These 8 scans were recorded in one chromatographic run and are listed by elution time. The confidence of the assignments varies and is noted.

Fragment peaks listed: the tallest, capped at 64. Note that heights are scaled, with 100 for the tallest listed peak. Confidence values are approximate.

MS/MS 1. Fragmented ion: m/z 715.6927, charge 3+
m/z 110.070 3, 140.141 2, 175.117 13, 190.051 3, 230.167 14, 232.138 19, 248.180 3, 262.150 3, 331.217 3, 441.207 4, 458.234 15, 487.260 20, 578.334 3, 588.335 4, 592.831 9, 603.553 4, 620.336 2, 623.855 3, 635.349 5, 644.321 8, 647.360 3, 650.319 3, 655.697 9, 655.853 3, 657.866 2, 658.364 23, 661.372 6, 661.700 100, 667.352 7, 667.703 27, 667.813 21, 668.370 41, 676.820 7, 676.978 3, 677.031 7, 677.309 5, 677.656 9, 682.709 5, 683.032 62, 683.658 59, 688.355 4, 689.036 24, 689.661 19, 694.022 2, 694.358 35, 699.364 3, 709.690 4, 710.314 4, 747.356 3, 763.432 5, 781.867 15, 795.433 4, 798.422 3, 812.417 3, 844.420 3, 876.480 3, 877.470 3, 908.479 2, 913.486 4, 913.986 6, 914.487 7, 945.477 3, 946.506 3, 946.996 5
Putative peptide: [+229.1629]-TTSSM[+15.9949]EK[+229.1629]AS[+79.9663]PLPEGR
Conf.: 0.98
Peak identities:
m/z 110.070 3 <unknown>, 140.141 2 <unknown>, 175.117 13 <y1+>, 190.051 3 <unknown>, 230.167 14 <tag ion>, 232.138 19 <y2+>, 248.180 3 <unknown>, 262.150 3 <unknown>, 331.217 3 <b1+>, 441.207 4 <y4-NH3+>, 458.234 15 <y4+>, 487.260 20 <unknown>, 578.334 3 <unknown>, 588.335 4 <unknown>, 592.831 9 <unknown>, 603.553 4 <unknown>, 620.336 2 <b7++>, 623.855 3 <unknown>, 635.349 5 <unknown>, 644.321 8 <unknown>, 647.360 3 <unknown>, 650.319 3 <unknown>, 655.697 9 <unknown>, 655.853 3 <b8++>, 657.866 2 <unknown>, 658.364 23 <unknown>, 661.372 6 <unknown>, 661.700 100 <unknown>, 667.352 7 <unknown>, 667.703 27 <unknown>, 667.813 21 <unknown>, 668.370 41 <y6+>, 676.820 7 <unknown>, 676.978 3 <unknown>, 677.031 7 <unknown>, 677.309 5 <unknown>, 677.656 9 <unknown>, 682.709 5 <unknown>, 683.032 62 <p-H3PO4+++>, 683.658 59 <unknown>, 688.355 4 <unknown>, 689.036 24 <unknown>, 689.661 19 <unknown>, 694.022 2 <unknown>, 694.358 35 <p-CH4SO+++>, 699.364 3 <unknown>, 709.690 4 <p-H2O+++>, 710.314 4 <unknown>, 747.356 3 <unknown>, 763.432 5 <unknown>, 781.867 15 <unknown>, 795.433 4 <b11-H3PO4++>, 798.422 3 <unknown>, 812.417 3 <unknown>, 844.420 3 <b11++>, 876.480 3 <unknown>, 877.470 3 <unknown>, 908.479 2 <b13-H3PO4++>, 913.486 4 <unknown>, 913.986 6 <unknown>, 914.487 7 <unknown>, 945.477 3 <unknown>, 946.506 3 <unknown>, 946.996 5 <unknown>

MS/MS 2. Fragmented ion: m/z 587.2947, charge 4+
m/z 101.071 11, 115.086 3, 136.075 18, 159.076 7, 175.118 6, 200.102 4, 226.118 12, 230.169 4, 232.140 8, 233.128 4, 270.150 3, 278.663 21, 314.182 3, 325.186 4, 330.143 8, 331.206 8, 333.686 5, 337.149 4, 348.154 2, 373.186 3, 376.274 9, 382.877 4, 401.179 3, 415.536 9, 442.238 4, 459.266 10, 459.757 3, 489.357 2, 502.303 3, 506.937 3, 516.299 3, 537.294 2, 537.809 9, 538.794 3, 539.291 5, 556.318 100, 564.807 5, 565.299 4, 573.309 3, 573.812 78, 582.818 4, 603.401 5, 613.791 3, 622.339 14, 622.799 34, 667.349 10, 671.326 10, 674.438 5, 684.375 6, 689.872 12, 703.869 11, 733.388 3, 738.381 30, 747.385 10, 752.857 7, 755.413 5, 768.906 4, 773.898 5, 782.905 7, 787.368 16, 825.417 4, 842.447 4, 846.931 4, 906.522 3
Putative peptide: [+229.1629]-T[+79.9663]HSRPQLDPYSAQPQVGR
Conf.: 0.60
Other contenders: [+229.1629]-THS[+79.9663]RPQLDPYSAQPQVGR, 0.35
Positional isomers that this scan does not fully resolve.
Peak identities, taking the likeliest candidate:
m/z 101.071 11 <imm. Q>, 115.086 3 <unknown>, 136.075 18 <imm. Y>, 159.076 7 <int. SA>, 175.118 6 <y1+>, 200.102 4 <int. AQ>, 226.118 12 <int. PQ>, 230.169 4 <tag ion>, 232.140 8 <y2+>, 233.128 4 <unknown>, 270.150 3 <y5-NH3++>, 278.663 21 <y5++>, 314.182 3 <y3-NH3+>, 325.186 4 <int. PQV>, 330.143 8 <int. PYS-H2O>, 331.206 8 <y3+>, 333.686 5 <unknown>, 337.149 4 <unknown>, 348.154 2 <int. PYS>, 373.186 3 <unknown>, 376.274 9 <unknown>, 382.877 4 <unknown>, 401.179 3 <unknown>, 415.536 9 <b8+++>, 442.238 4 <y4-NH3+>, 459.266 10 <y4+>, 459.757 3 <b6-H3PO4++>, 489.357 2 <unknown>, 502.303 3 <unknown>, 506.937 3 <unknown>, 516.299 3 <b7-H3PO4++>, 537.294 2 <b3-H3PO4+>, 537.809 9 <unknown>, 538.794 3 <unknown>, 539.291 5 <y5-NH3+>, 556.318 100 <y5+>, 564.807 5 <unknown>, 565.299 4 <unknown>, 573.309 3 <unknown>, 573.812 78 <b8-H3PO4++>, 582.818 4 <unknown>, 603.401 5 <unknown>, 613.791 3 <b8-H2O++>, 622.339 14 <b9-H3PO4++>, 622.799 34 <b8++>, 667.349 10 <y6-NH3+>, 671.326 10 <b9++>, 674.438 5 <unknown>, 684.375 6 <y6+>, 689.872 12 <unknown>, 703.869 11 <b10-H3PO4++>, 733.388 3 <unknown>, 738.381 30 <y7-NH3+>, 747.385 10 <b11-H3PO4++>, 752.857 7 <b10++>, 755.413 5 <y7+>, 768.906 4 <unknown>, 773.898 5 <unknown>, 782.905 7 <b12-H3PO4++>, 787.368 16 <b11-H2O++>, 825.417 4 <y8-NH3+>, 842.447 4 <y8+>, 846.931 4 <b13-H3PO4++>, 906.522 3 <unknown>

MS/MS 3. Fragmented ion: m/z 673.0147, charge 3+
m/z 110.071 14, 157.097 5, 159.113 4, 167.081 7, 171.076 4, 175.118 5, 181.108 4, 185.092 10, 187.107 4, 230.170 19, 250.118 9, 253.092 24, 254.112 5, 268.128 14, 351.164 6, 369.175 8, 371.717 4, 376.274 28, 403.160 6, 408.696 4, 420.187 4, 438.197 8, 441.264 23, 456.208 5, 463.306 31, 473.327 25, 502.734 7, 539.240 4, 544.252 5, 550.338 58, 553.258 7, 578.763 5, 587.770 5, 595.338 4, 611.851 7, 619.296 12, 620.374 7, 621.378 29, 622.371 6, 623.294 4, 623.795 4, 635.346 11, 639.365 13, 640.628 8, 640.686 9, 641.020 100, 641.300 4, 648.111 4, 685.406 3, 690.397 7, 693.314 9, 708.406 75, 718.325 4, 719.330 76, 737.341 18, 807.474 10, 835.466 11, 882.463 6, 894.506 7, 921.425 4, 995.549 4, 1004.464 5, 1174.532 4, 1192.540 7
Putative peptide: [+229.1629]-AAS[+79.9663]PTPSTTSVSASSK[+229.1629]
Conf.: 0.99
Peak identities:
m/z 110.071 14 <unknown>, 157.097 5 <int. PS-CO>, 159.113 4 <int. SV-CO>, 167.081 7 <int. PS-H2O>, 171.076 4 <unknown>, 175.118 5 <unknown>, 181.108 4 <unknown>, 185.092 10 <int. PS>, 187.107 4 <int. SV>, 230.170 19 <tag ion>, 250.118 9 <unknown>, 253.092 24 <unknown>, 254.112 5 <unknown>, 268.128 14 <unknown>, 351.164 6 <unknown>, 369.175 8 <unknown>, 371.717 4 <unknown>, 376.274 28 <y1+>, 403.160 6 <unknown>, 408.696 4 <unknown>, 420.187 4 <unknown>, 438.197 8 <unknown>, 441.264 23 <b3-H3PO4+>, 456.208 5 <unknown>, 463.306 31 <y2+>, 473.327 25 <unknown>, 502.734 7 <unknown>, 539.240 4 <b3+>, 544.252 5 <unknown>, 550.338 58 <y3+>, 553.258 7 <unknown>, 578.763 5 <unknown>, 587.770 5 <unknown>, 595.338 4 <unknown>, 611.851 7 <unknown>, 619.296 12 <unknown>, 620.374 7 <unknown>, 621.378 29 <y4+>, 622.371 6 <unknown>, 623.294 4 <unknown>, 623.795 4 <unknown>, 635.346 11 <unknown>, 639.365 13 <b5-H3PO4+>, 640.628 8 <unknown>, 640.686 9 <unknown>, 641.020 100 <unknown>, 641.300 4 <unknown>, 648.111 4 <unknown>, 685.406 3 <unknown>, 690.397 7 <y5-H2O+>, 693.314 9 <unknown>, 708.406 75 <y5+>, 718.325 4 <unknown>, 719.330 76 <b5-H2O+>, 737.341 18 <b5+>, 807.474 10 <y6+>, 835.466 11 <unknown>, 882.463 6 <unknown>, 894.506 7 <y7+>, 921.425 4 <b7+>, 995.549 4 <y8+>, 1004.464 5 <b8-H2O+>, 1174.532 4 <unknown>, 1192.540 7 <b10-H2O+>

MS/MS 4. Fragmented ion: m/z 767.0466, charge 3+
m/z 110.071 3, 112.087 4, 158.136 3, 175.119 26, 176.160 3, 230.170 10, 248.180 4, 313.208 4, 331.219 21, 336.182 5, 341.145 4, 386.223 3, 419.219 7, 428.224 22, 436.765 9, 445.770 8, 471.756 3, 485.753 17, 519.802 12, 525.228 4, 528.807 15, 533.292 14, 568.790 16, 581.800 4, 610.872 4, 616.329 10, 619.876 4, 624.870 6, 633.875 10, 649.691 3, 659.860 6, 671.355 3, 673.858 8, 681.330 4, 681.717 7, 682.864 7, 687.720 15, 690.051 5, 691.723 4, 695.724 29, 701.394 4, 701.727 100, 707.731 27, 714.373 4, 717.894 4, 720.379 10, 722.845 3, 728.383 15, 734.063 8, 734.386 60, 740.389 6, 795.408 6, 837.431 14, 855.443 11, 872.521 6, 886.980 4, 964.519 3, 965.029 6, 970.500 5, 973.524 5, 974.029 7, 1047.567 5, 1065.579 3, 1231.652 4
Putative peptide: [+229.1629]-SS[+79.9663]K[+229.1629]EPS[+79.9663]PIPSPGADRR
Conf.: 0.50
Other contenders: [+229.1629]-S[+79.9663]SK[+229.1629]EPS[+79.9663]PIPSPGADRR, 0.40
Positional isomers that this scan does not fully resolve.
Peak identities, taking the likeliest candidate:
m/z 110.071 3 <unknown>, 112.087 4 <imm. R-NH3>, 158.136 3 <unknown>, 175.119 26 <y1+>, 176.160 3 <unknown>, 230.170 10 <tag ion>, 248.180 4 <unknown>, 313.208 4 <y2-H2O+>, 331.219 21 <y2+>, 336.182 5 <y6++>, 341.145 4 <int. PGAD>, 386.223 3 <b2-H3PO4+>, 419.219 7 <y8-H2O++>, 428.224 22 <y8++>, 436.765 9 <b4-H3PO4++>, 445.770 8 <unknown>, 471.756 3 <unknown>, 485.753 17 <b4++>, 519.802 12 <unknown>, 525.228 4 <int. PSPGAD>, 528.807 15 <unknown>, 533.292 14 <y10++>, 568.790 16 <b6-H3PO4++>, 581.800 4 <unknown>, 610.872 4 <unknown>, 616.329 10 <y12-H3PO4++>, 619.876 4 <unknown>, 624.870 6 <unknown>, 633.875 10 <unknown>, 649.691 3 <unknown>, 659.860 6 <unknown>, 671.355 3 <y6+>, 673.858 8 <b8-H3PO4++>, 681.330 4 <unknown>, 681.717 7 <unknown>, 682.864 7 <unknown>, 687.720 15 <unknown>, 690.051 5 <unknown>, 691.723 4 <unknown>, 695.724 29 <unknown>, 701.394 4 <unknown>, 701.727 100 <unknown>, 707.731 27 <unknown>, 714.373 4 <unknown>, 717.894 4 <unknown>, 720.379 10 <unknown>, 722.845 3 <b8++>, 728.383 15 <unknown>, 734.063 8 <unknown>, 734.386 60 <p-H3PO4+++>, 740.389 6 <unknown>, 795.408 6 <unknown>, 837.431 14 <y8-H2O+>, 855.443 11 <y8+>, 872.521 6 <b4-H3PO4+>, 886.980 4 <unknown>, 964.519 3 <unknown>, 965.029 6 <unknown>, 970.500 5 <b4+>, 973.524 5 <unknown>, 974.029 7 <unknown>, 1047.567 5 <y10-H2O+>, 1065.579 3 <y10+>, 1231.652 4 <y12-H3PO4+>

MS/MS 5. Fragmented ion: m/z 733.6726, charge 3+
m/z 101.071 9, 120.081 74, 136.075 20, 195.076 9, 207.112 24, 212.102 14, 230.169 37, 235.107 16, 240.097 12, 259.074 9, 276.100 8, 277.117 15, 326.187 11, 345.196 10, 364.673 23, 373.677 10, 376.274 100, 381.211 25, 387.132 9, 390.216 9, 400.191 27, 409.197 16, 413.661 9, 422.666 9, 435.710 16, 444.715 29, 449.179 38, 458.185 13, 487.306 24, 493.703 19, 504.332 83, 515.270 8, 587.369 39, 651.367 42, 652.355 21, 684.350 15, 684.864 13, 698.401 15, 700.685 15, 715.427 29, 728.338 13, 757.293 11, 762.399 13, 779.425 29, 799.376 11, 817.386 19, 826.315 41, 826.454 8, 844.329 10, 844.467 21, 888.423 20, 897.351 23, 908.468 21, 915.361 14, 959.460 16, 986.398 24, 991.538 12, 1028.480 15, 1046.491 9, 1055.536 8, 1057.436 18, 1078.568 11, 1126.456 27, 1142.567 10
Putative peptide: [+229.1629]-DTS[+79.9663]SGSAAASFEQM[+15.9949]QK[+229.1629]
Conf.: 0.55
Other contenders: [+229.1629]-DTSS[+79.9663]GSAAASFEQM[+15.9949]QK[+229.1629], 0.25; [+229.1629]-DT[+79.9663]SSGSAAASFEQM[+15.9949]QK[+229.1629], 0.20
Positional isomers that this scan does not fully resolve.
Peak identities, taking the likeliest candidate:
m/z 101.071 9 <imm. Q>, 120.081 74 <imm. F>, 136.075 20 <unknown>, 195.076 9 <unknown>, 207.112 24 <int. SF-CO>, 212.102 14 <unknown>, 230.169 37 <tag ion>, 235.107 16 <int. SF>, 240.097 12 <unknown>, 259.074 9 <unknown>, 276.100 8 <int. QM[+15.9949]>, 277.117 15 <int. FE>, 326.187 11 <y3++>, 345.196 10 <b1+>, 364.673 23 <unknown>, 373.677 10 <unknown>, 376.274 100 <y1+>, 381.211 25 <unknown>, 387.132 9 <unknown>, 390.216 9 <y4++>, 400.191 27 <unknown>, 409.197 16 <unknown>, 413.661 9 <unknown>, 422.666 9 <unknown>, 435.710 16 <unknown>, 444.715 29 <unknown>, 449.179 38 <unknown>, 458.185 13 <unknown>, 487.306 24 <y2-NH3+>, 493.703 19 <unknown>, 504.332 83 <y2+>, 515.270 8 <b3-H3PO4+>, 587.369 39 <y3-CH4SO+>, 651.367 42 <y3+>, 652.355 21 <unknown>, 684.350 15 <unknown>, 684.864 13 <unknown>, 698.401 15 <unknown>, 700.685 15 <unknown>, 715.427 29 <y4-CH4SO+>, 728.338 13 <unknown>, 757.293 11 <b5+>, 762.399 13 <y4-NH3+>, 779.425 29 <y4+>, 799.376 11 <unknown>, 817.386 19 <b7-H3PO4+>, 826.315 41 <b6-H2O+>, 826.454 8 <unknown>, 844.329 10 <b6+>, 844.467 21 <y5-CH4SO+>, 888.423 20 <b8-H3PO4+>, 897.351 23 <b7-H2O+>, 908.468 21 <y5+>, 915.361 14 <b7+>, 959.460 16 <b9-H3PO4+>, 986.398 24 <b8+>, 991.538 12 <y6-CH4SO+>, 1028.480 15 <unknown>, 1046.491 9 <b10-H3PO4+>, 1055.536 8 <y6+>, 1057.436 18 <b9+>, 1078.568 11 <y7-CH4SO+>, 1126.456 27 <b10-H2O+>, 1142.567 10 <y7+>

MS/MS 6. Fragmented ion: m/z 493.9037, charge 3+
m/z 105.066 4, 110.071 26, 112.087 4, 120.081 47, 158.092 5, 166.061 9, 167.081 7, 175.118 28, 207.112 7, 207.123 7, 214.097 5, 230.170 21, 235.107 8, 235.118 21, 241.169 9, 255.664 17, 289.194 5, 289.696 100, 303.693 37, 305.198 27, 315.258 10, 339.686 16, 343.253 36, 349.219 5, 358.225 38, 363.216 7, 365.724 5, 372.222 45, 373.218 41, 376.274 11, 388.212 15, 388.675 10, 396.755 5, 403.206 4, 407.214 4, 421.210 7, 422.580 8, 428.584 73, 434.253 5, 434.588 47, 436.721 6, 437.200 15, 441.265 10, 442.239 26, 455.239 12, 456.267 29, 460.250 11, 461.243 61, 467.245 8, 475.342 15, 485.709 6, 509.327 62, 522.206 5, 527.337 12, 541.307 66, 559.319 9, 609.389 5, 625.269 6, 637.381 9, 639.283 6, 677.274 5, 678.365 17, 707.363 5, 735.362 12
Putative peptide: [+229.1629]-LPS[+79.9663]PHVS[+79.9663]PTR
Conf.: 0.99
Peak identities:
m/z 105.066 4 <unknown>, 110.071 26 <imm. H>, 112.087 4 <imm. R-NH3>, 120.081 47 <unknown>, 158.092 5 <y1-NH3+>, 166.061 9 <unknown>, 167.081 7 <unknown>, 175.118 28 <y1+>, 207.112 7 <unknown>, 207.123 7 <int. PH-CO>, 214.097 5 <unknown>, 230.170 21 <tag ion>, 235.107 8 <unknown>, 235.118 21 <int. PH>, 241.169 9 <unknown>, 255.664 17 <unknown>, 289.194 5 <unknown>, 289.696 100 <unknown>, 303.693 37 <unknown>, 305.198 27 <unknown>, 315.258 10 <a1+>, 339.686 16 <y6-H3PO4++>, 343.253 36 <b1+>, 349.219 5 <unknown>, 358.225 38 <unknown>, 363.216 7 <unknown>, 365.724 5 <unknown>, 372.222 45 <b5-H3PO4++>, 373.218 41 <y3+>, 376.274 11 <unknown>, 388.212 15 <y7-H3PO4++>, 388.675 10 <y6++>, 396.755 5 <unknown>, 403.206 4 <unknown>, 407.214 4 <unknown>, 421.210 7 <b5++>, 422.580 8 <unknown>, 428.584 73 <unknown>, 434.253 5 <unknown>, 434.588 47 <unknown>, 436.721 6 <unknown>, 437.200 15 <y7++>, 441.265 10 <unknown>, 442.239 26 <y4-H3PO4+>, 455.239 12 <unknown>, 456.267 29 <unknown>, 460.250 11 <unknown>, 461.243 61 <p-H3PO4+++>, 467.245 8 <unknown>, 475.342 15 <unknown>, 485.709 6 <unknown>, 509.327 62 <b3-H3PO4+>, 522.206 5 <y4-H2O+>, 527.337 12 <unknown>, 541.307 66 <y5-H3PO4+>, 559.319 9 <unknown>, 609.389 5 <unknown>, 625.269 6 <unknown>, 637.381 9 <unknown>, 639.283 6 <y5+>, 677.274 5 <unknown>, 678.365 17 <y6-H3PO4+>, 707.363 5 <unknown>, 735.362 12 <unknown>

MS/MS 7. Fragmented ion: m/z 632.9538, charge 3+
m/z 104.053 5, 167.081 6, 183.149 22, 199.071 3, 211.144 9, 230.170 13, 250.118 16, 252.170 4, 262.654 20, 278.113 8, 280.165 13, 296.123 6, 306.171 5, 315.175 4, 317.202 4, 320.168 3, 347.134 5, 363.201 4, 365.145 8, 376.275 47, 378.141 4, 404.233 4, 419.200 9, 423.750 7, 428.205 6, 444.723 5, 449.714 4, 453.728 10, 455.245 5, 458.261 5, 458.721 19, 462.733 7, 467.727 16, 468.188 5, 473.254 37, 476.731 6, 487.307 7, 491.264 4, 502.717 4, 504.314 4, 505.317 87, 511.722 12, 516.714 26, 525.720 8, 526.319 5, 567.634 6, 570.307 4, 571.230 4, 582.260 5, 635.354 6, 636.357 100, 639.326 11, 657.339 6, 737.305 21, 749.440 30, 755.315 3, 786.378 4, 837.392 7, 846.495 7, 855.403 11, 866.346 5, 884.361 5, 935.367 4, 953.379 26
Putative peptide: [+229.1629]-SSS[+79.9663]PSES[+79.9663]PLMEK[+229.1629]
Conf.: 0.95
Peak identities:
m/z 104.053 5 <imm. M>, 167.081 6 <unknown>, 183.149 22 <int. PL-CO>, 199.071 3 <unknown>, 211.144 9 <int. PL>, 230.170 13 <tag ion>, 250.118 16 <unknown>, 252.170 4 <unknown>, 262.654 20 <unknown>, 278.113 8 <unknown>, 280.165 13 <unknown>, 296.123 6 <unknown>, 306.171 5 <unknown>, 315.175 4 <unknown>, 317.202 4 <b1+>, 320.168 3 <unknown>, 347.134 5 <unknown>, 363.201 4 <unknown>, 365.145 8 <unknown>, 376.275 47 <y1+>, 378.141 4 <int. S[+79.9663]PL>, 404.233 4 <b2+>, 419.200 9 <unknown>, 423.750 7 <y5++>, 428.205 6 <unknown>, 444.723 5 <unknown>, 449.714 4 <unknown>, 453.728 10 <unknown>, 455.245 5 <unknown>, 458.261 5 <y6-H3PO4++>, 458.721 19 <unknown>, 462.733 7 <unknown>, 467.727 16 <unknown>, 468.188 5 <unknown>, 473.254 37 <b3-H3PO4+>, 476.731 6 <unknown>, 487.307 7 <y2-H2O+>, 491.264 4 <unknown>, 502.717 4 <unknown>, 504.314 4 <unknown>, 505.317 87 <y2+>, 511.722 12 <unknown>, 516.714 26 <unknown>, 525.720 8 <unknown>, 526.319 5 <unknown>, 567.634 6 <unknown>, 570.307 4 <b4-H3PO4+>, 571.230 4 <b3+>, 582.260 5 <unknown>, 635.354 6 <unknown>, 636.357 100 <y3+>, 639.326 11 <unknown>, 657.339 6 <b5-H3PO4+>, 737.305 21 <b5-H2O+>, 749.440 30 <y4+>, 755.315 3 <b5+>, 786.378 4 <b6-H3PO4+>, 837.392 7 <unknown>, 846.495 7 <y5+>, 855.403 11 <unknown>, 866.346 5 <b6-H2O+>, 884.361 5 <b6+>, 935.367 4 <unknown>, 953.379 26 <b7-H3PO4+>

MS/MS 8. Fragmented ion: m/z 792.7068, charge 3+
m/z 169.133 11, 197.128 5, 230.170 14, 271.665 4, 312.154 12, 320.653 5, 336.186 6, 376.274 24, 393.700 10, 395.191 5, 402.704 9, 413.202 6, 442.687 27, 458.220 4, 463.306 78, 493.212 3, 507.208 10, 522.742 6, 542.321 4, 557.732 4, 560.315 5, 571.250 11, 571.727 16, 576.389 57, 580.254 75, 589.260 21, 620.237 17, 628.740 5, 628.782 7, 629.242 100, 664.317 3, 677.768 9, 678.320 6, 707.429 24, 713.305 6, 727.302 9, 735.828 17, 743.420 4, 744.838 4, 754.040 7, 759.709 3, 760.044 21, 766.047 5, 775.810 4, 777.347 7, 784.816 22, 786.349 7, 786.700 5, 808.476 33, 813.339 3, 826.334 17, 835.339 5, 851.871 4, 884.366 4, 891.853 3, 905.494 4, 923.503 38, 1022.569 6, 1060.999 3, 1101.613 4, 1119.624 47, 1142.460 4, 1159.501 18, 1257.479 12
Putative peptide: [+229.1629]-S[+79.9663]RSEDEEDPVDTMISK[+229.1629]
Conf.: 0.55
Other contenders: [+229.1629]-SRS[+79.9663]EDEEDPVDTMISK[+229.1629], 0.40
Positional isomers that this scan does not fully resolve.
Peak identities, taking the likeliest candidate:
m/z 169.133 11 <int. PV-CO>, 197.128 5 <int. PV>, 230.170 14 <tag ion>, 271.665 4 <b3-H3PO4++>, 312.154 12 <int. DPV>, 320.653 5 <b3++>, 336.186 6 <b4-H3PO4++>, 376.274 24 <y1+>, 393.700 10 <b5-H3PO4++>, 395.191 5 <unknown>, 402.704 9 <unknown>, 413.202 6 <int. PVDT>, 442.687 27 <b5++>, 458.220 4 <b6-H3PO4++>, 463.306 78 <y2+>, 493.212 3 <unknown>, 507.208 10 <b6++>, 522.742 6 <b7-H3PO4++>, 542.321 4 <b3-H3PO4+>, 557.732 4 <unknown>, 560.315 5 <y8++>, 571.250 11 <unknown>, 571.727 16 <b7++>, 576.389 57 <y3+>, 580.254 75 <b8-H3PO4++>, 589.260 21 <unknown>, 620.237 17 <b8-H2O++>, 628.740 5 <unknown>, 628.782 7 <b9-H3PO4++>, 629.242 100 <b8++>, 664.317 3 <unknown>, 677.768 9 <b9++>, 678.320 6 <b10-H3PO4++>, 707.429 24 <y4+>, 713.305 6 <unknown>, 727.302 9 <b10++>, 735.828 17 <b11-H3PO4++>, 743.420 4 <unknown>, 744.838 4 <unknown>, 754.040 7 <unknown>, 759.709 3 <unknown>, 760.044 21 <p-H3PO4+++>, 766.047 5 <unknown>, 775.810 4 <b11-H2O++>, 777.347 7 <unknown>, 784.816 22 <b11++>, 786.349 7 <b12-H3PO4++>, 786.700 5 <p-H2O+++>, 808.476 33 <y5+>, 813.339 3 <unknown>, 826.334 17 <b12-H2O++>, 835.339 5 <b12++>, 851.871 4 <b13-H3PO4++>, 884.366 4 <b5+>, 891.853 3 <b13-H2O++>, 905.494 4 <y6-H2O+>, 923.503 38 <y6+>, 1022.569 6 <y7+>, 1060.999 3 <unknown>, 1101.613 4 <y8-H2O+>, 1119.624 47 <y8+>, 1142.460 4 <b7+>, 1159.501 18 <b8-H3PO4+>, 1257.479 12 <b8+>

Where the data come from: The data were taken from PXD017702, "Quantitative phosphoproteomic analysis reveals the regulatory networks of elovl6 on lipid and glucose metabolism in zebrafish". Sample origin: Danio rerio. The sample: material: liver; extract: IMAC phosphopeptide enrichment; tmt mix: wild type and elovl6 knockout livers. The peptides result from digestion with trypsin. Mass spectrometer: Q Exactive Plus. Fragmentation method: HCD.